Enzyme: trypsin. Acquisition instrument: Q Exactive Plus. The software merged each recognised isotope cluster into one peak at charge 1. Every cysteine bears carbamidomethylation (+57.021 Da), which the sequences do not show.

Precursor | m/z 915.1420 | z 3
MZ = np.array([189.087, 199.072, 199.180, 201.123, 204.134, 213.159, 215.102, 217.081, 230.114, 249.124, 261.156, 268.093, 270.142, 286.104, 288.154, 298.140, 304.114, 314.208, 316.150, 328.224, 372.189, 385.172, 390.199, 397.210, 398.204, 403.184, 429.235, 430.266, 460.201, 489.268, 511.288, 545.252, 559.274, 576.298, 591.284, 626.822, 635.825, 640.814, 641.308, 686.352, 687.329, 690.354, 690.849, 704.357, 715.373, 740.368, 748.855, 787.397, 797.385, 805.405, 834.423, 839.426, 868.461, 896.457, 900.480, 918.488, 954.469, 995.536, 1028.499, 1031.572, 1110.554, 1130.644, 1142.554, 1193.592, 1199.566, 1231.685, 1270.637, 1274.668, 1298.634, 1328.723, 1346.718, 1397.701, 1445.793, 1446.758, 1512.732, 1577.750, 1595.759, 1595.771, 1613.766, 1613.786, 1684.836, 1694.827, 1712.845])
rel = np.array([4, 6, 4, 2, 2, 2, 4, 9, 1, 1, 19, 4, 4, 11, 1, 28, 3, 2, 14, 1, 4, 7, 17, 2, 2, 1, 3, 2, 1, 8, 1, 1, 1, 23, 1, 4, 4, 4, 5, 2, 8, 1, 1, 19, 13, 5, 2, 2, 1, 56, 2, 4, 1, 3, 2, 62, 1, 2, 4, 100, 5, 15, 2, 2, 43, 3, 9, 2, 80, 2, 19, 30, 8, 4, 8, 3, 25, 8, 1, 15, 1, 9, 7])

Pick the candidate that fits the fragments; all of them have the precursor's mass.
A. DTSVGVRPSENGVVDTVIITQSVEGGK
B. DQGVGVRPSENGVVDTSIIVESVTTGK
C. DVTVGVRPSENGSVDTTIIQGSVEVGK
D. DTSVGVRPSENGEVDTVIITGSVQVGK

Answer A: DTSVGVRPSENGVVDTVIITQSVEGGK. b and y ions matched in the spectrum: 27 for A, 3 for B, 12 for C and 11 for D.

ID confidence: secure
Fragment matches: 189.09 a2+ | 199.07 b2-H2O+ | 201.12 int. TV | 204.13 y2+ | 213.16 int. VI | 215.10 int. VD | 217.08 b2+ | 230.11 int. TQ | 261.16 y3+ | 286.10 b3-H2O+ | 288.15 int. TSV | 298.14 int. VDT-H2O | 304.11 b3+ | 314.21 int. TVI | 316.15 int. VDT | 328.22 int. IIT | 372.19 y4-H2O+ | 385.17 b4-H2O+ | 390.20 y4+ | 398.20 b8-NH3++ | 403.18 b4+ | 429.24 int. DTVI | 460.20 b5+ | 489.27 y5+ | 559.27 b6+ | 576.30 y6+ | 591.28 b12-H2O++ | 640.81 b13-H2O++ | 641.31 b13-NH3++ | 686.35 y7-H2O+ | 687.33 y7-NH3+ | 690.35 b14-H2O++ | 690.85 b14-H2O++ 13C | 704.36 y7+ | 715.37 b7+ | 787.40 y8-H2O+ | 805.41 y8+ | 900.48 y9-H2O+ | 918.49 y9+ | 1028.50 b10+ | 1031.57 y10+ | 1130.64 y11+ | 1199.57 b12+ | 1231.69 y12+ | 1270.64 b25++ | 1298.63 b13+ | 1346.72 y13+ | 1397.70 b14+ | 1445.79 y14+ | 1512.73 b15+ | 1595.77 b16-H2O+ | 1613.79 b16+ | 1694.83 b17-H2O+ | 1712.85 b17+